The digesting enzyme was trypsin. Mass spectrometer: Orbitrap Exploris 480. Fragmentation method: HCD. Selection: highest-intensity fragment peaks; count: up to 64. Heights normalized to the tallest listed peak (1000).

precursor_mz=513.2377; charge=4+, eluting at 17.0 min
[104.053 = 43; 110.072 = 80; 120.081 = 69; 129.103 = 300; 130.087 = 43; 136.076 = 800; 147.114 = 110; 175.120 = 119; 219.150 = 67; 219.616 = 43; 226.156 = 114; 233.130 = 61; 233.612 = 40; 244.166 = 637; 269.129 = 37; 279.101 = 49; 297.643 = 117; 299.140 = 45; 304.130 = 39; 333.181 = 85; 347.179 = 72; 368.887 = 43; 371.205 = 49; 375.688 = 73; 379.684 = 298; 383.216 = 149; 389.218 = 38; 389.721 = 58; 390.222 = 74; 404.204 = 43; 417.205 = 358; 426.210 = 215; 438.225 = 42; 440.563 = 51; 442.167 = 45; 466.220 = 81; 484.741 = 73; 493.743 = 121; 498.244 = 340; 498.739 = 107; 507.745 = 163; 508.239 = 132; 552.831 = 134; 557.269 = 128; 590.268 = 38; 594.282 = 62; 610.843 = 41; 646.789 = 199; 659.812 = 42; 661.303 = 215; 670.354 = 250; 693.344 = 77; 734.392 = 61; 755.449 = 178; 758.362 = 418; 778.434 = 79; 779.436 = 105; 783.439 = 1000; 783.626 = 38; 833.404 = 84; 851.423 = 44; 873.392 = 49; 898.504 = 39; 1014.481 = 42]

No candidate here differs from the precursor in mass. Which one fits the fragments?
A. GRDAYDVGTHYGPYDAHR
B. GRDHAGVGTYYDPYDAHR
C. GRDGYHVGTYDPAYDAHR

Best fit: B

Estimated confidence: 99%
Fragment assignments:
mz,ion
175.12,y1
383.22,y3
498.24,y4
661.30,y5
758.36,y6
379.68,y6^2
873.39,y7
466.22,b4
233.61,b4^2
269.13,b5^2
594.28,b6
297.64,b6^2
693.34,b7
347.18,b7^2
375.69,b8^2
851.42,b9
426.21,b9^2
1014.48,b10
507.75,b10^2
646.79,b12^2
833.40,b9-18
417.21,b9-18^2
498.74,b10-18^2
438.23,a4
279.10,internal-YD
110.07,imm. H
136.08,imm. Y